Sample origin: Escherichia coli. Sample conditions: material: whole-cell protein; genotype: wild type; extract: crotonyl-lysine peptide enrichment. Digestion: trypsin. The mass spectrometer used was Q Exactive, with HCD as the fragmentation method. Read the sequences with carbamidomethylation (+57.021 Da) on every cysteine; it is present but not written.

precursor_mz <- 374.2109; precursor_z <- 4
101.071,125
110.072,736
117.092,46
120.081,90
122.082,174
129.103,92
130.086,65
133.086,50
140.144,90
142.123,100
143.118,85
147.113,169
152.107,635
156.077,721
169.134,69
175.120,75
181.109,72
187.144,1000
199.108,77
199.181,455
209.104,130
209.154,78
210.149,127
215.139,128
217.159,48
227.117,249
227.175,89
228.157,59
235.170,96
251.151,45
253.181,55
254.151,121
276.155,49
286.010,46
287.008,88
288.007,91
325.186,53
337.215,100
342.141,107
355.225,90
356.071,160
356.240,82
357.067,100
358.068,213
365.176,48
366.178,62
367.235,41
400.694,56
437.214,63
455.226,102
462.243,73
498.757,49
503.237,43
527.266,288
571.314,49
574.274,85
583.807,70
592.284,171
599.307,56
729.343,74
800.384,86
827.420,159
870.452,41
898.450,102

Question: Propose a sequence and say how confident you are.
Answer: LITLGK[Crotonyl]AHHLDAH [fairly high, 90%]

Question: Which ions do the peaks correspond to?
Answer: 110.072 is H immonium; 156.077 is y1; 199.181 is a2; 209.104 is y2-H2O; 227.117 is y2; 227.175 is b2; 325.186 is internal GK[Crotonyl]A; 342.141 is y3; 365.176 is y6^2+; 366.178 is internal HLD; 367.235 is internal LGK[Crotonyl]; 400.694 is y7^2+; 437.214 is y4-H2O; 455.226 is y4; 462.243 is internal GK[Crotonyl]AH; 498.757 is y8^2+; 503.237 is internal HHLD; 527.266 is y9^2+; 574.274 is y5-H2O; 583.807 is y10^2+; 592.284 is y5; 729.343 is y6; 800.384 is y7

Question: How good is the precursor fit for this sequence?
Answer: Theoretical m/z 374.2110; mass error -0.4 ppm.

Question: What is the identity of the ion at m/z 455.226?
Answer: What appears at m/z 455.226 is y4, namely the last 4 residues (LDAH), charge 1+.

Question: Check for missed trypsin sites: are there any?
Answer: There are none.

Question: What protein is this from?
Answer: Bifunctional chorismate mutase/prephenate dehydratase (pheA, P0A9J9), residues 59 to 71.